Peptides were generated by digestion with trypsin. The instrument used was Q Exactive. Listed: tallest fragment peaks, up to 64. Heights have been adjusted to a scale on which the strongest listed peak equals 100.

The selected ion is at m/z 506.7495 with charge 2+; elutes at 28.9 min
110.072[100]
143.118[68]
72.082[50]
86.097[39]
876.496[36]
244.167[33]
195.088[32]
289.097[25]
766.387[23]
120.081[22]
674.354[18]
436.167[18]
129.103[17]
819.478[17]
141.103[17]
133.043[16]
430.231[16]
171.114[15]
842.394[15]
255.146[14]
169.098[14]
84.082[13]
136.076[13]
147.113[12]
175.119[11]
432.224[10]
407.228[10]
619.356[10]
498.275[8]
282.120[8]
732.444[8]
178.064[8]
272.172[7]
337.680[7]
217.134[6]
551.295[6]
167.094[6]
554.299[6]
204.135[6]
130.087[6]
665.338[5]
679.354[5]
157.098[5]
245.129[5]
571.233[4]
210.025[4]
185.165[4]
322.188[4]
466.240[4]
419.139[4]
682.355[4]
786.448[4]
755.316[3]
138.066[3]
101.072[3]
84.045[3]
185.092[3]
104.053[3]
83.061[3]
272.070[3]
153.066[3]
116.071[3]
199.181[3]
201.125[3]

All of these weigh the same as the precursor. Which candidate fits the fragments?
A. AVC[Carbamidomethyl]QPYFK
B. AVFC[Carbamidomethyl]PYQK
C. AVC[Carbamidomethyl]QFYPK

Answer C: AVC[Carbamidomethyl]QFYPK. b and y ions matched to peaks: 5 for A, 3 for B and 7 for C.

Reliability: firm, 99%
Marked peaks:
147.11 y1+
244.17 y2+
407.23 y3+
554.30 y4+
682.36 y5+
842.39 y6+
171.11 b2+
129.10 y1-H2O+
130.09 y1-NH3+
665.34 y5-NH3+
143.12 a2+
436.17 internal-C[Carbamidomethyl]QF
72.08 V immonium
84.05 Q-NH3 immonium
84.08 K-NH3 immonium
101.07 Q immonium
120.08 F immonium
133.04 C(cam) immonium
136.08 Y immonium
Likely co-fragmented peptide: HGSLAYLPR/2 at m/z 507.28, with y1+ 175.12, b2+ 195.09, y2+ 272.17, b3+ 282.12, b5+ 466.24, y5+ 619.36, y6+ 732.44, y7+ 819.48, y8+ 876.50